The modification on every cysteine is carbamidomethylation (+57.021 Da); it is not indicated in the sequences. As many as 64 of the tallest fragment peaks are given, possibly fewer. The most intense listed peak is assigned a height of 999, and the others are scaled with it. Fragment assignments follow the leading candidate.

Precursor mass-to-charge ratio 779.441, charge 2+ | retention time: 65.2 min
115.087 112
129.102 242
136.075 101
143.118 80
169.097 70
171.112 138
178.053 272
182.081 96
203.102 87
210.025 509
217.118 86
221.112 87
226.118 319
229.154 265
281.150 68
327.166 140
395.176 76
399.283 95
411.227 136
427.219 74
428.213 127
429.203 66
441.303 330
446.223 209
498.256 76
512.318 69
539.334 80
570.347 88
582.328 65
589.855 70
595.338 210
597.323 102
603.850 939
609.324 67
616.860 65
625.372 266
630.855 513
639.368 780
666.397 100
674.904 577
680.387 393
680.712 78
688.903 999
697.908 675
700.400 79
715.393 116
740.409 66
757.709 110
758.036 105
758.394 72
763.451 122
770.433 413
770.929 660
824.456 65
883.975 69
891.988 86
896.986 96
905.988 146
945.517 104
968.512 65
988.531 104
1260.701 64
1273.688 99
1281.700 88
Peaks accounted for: 182.081 y1 +Y, 281.150 y2 +V, 988.531 y9, 1273.688 y11 +RE, 715.393 y12++ +R, 441.303 b3 +KRR, 570.347 b4 +E, 539.334 b9++, 603.850 b10++ +E, 639.368 b11++ +A, 688.903 b12++ +V, 763.451 b6-NH3, 595.338 b10-NH3++, 1260.701 b11-NH3, 630.855 b11-NH3++, 680.387 b12-NH3++, 770.433 precursor-H2O++, 770.929 precursor-NH3++, 143.118 internal AV-CO, 171.112 internal AV, 427.219 internal PSLE, 498.256 internal PSLEA, 597.323 internal PSLEAV, 136.075 immonium Y
Rank 1: KRREPLPSLEAVY [very high]
PTMs: none
Matched intensity: 52%
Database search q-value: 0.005
Protein: Syntaxin-binding protein 1 (STXBP1, P61764)
Position in protein: 63-75
Organism: Homo sapiens
Order taken from the database: P5-L9

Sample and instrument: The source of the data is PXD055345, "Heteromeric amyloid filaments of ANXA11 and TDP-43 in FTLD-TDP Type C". The sample was prepared from Homo sapiens. Sample details: material: prefrontal cortex, sarkosyl-insoluble filament extract; clinical group: FTLD-TDP type C; extract: sarkosyl-insoluble, chymotrypsin digest; fraction: 4. Proteolytic enzyme: chymotrypsin. Acquisition: HCD on Q Exactive Plus.